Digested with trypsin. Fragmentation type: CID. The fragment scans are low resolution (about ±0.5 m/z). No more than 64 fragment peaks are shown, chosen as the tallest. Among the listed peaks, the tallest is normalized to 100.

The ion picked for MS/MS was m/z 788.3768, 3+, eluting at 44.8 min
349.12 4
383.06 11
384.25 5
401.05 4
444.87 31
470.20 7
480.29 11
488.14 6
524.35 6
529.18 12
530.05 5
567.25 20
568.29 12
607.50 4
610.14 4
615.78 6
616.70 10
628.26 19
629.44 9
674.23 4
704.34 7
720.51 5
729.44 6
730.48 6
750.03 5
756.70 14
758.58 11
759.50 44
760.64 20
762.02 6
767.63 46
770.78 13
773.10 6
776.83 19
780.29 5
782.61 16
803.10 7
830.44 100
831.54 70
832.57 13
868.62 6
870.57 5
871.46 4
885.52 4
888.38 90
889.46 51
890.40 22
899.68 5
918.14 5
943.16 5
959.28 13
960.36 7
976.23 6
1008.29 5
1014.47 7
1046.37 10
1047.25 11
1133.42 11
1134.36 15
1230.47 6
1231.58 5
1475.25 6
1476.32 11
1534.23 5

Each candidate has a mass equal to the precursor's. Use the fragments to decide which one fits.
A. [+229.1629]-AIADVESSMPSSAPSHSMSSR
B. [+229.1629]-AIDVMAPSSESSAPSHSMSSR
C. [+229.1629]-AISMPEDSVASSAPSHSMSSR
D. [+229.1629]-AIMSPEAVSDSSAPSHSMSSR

Pick B, [+229.1629]-AIDVMAPSSESSAPSHSMSSR. Matched b and y ion counts: 14 for A, 21 for B, 13 for C and 13 for D.

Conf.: 99%
Fragment matches: b6 or b15²⁺ (830.44), y8 (888.38), y8+i (889.46), y15²⁺ (767.63), b5 (759.50), y8²⁺ (444.87), y5 (567.25), b5+i (760.64), b4 (628.26), prec-H2O³⁺ (782.61), y9 (959.28), b3 (529.18), y11 (1133.42), y4 (480.29), y15-H2O²⁺ (758.58), y10 (1046.37), b4+i (629.44), y6 (704.34), y9+i (960.36), y16²⁺ (803.10), b8 (1014.47), b10²⁺ (615.78), b13-H2O²⁺ (729.44), b10 (1230.47), y17²⁺ (868.62), b18²⁺ (1008.29), b10+i (1231.58), b3+i (530.05), y18²⁺ (918.14), y3 (349.12)